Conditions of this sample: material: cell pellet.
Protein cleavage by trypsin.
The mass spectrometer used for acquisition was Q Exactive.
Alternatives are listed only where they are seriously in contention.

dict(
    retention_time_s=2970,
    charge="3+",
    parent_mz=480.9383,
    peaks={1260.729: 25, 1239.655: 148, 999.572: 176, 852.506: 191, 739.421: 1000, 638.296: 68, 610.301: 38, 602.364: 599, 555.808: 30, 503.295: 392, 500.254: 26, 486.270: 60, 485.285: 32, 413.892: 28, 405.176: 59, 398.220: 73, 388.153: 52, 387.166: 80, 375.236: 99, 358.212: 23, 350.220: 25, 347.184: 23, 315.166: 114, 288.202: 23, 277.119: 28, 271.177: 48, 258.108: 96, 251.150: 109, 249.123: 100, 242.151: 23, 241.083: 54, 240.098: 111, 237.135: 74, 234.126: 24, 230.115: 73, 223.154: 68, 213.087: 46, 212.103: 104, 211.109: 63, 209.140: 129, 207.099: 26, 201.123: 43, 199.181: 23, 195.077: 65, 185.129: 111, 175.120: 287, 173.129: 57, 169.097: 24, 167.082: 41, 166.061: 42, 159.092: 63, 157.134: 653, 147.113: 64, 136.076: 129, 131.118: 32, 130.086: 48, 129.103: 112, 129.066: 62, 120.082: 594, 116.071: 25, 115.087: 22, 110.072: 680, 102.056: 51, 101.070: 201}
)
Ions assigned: 739.421 [y6] | 110.072 [Imm-H] | 157.134 [a2] | 602.364 [y5] | 120.082 [Imm-F] | 503.295 [y4] | 175.120 [y1] | 101.070 [Imm-Q] | 852.506 [y7] | 999.572 [y8] | 1239.655 [y10-NH3] | 209.140 [int HV-CO] | 315.166 [int VQS] | 185.129 [b2] | 240.098 [int QE-H2O] | 251.150 [int LH] | 249.123 [int EF-CO] | 375.236 [y3] | 258.108 [int QE] | 387.166 [int QEF-H2O] | 237.135 [int HV] | 398.220 [int FLH] | 230.115 [int QE-CO] | 223.154 [int LH-CO] | 486.270 [y4-NH3] | 405.176 [int QEF] | 173.129 [int SL-CO] | 102.056 [Imm-E] | 271.177 [y2-NH3] | 201.123 [int SL] | 485.285 [y4-H2O] | 555.808 [y9-H2O(2+)] | 277.119 [int EF] | 350.220 [int LHV] | 358.212 [y3-NH3] | 242.151 [int LQ] | 288.202 [y2]
Leading candidate: ALQEFLHVQSLR [very high]
Calculated mass: 1439.7885 Da; Cleavages seen: 9 of 11; Stretches of unproven order: A1-L2, Q3-E4